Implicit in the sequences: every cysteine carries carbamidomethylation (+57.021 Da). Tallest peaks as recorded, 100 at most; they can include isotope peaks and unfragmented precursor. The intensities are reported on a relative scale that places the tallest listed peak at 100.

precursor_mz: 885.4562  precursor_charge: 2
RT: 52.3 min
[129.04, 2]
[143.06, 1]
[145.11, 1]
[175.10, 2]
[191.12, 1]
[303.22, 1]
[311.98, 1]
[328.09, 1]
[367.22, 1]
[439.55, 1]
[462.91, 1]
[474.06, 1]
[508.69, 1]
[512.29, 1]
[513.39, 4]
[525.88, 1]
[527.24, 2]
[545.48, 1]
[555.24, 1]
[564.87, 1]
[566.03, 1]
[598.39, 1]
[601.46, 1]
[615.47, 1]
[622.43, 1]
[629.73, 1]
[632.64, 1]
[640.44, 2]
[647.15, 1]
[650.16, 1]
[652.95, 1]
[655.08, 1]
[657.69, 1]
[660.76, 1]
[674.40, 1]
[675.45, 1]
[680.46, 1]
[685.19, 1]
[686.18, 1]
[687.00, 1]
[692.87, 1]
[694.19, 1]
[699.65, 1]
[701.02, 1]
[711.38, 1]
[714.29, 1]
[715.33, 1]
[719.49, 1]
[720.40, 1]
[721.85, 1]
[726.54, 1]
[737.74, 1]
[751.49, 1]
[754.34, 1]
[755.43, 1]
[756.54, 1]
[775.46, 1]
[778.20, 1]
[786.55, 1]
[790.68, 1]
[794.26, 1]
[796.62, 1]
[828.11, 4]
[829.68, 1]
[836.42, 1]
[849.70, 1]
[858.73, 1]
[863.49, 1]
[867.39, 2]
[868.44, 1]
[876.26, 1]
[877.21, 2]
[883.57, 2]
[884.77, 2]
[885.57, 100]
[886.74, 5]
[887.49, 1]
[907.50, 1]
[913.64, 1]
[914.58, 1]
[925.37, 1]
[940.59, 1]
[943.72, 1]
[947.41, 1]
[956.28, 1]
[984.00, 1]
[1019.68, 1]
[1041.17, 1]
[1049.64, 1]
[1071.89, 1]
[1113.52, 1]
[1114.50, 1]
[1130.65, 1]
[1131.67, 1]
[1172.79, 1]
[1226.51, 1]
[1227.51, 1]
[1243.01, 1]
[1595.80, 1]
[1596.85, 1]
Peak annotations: 175.10 is y1 | 328.09 is b3 | 527.24 is b5 | 566.03 is y9^2+ | 640.44 is b6 | 674.40 is y5 | 719.49 is b7-18 | 721.85 is y12^2+ | 828.11 is y14^2+ | 1113.52 is y9-17 | 1114.50 is y9-17 M+1 | 1130.65 is y9 | 1595.80 is b14 | 1596.85 is b14 M+1
Sequence: DVLAQLPTEEERVDR
Chance of being right: 0.99
Modified residues: none | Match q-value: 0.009 | Residues the ladder does not order: V2-L3, A4-Q5, P7-E10, E11-D14

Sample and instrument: Cleaved with trypsin. Instrument and fragmentation method: Orbitrap Fusion, HCD. Fragments were measured at unit resolution, so match them within 0.5 m/z.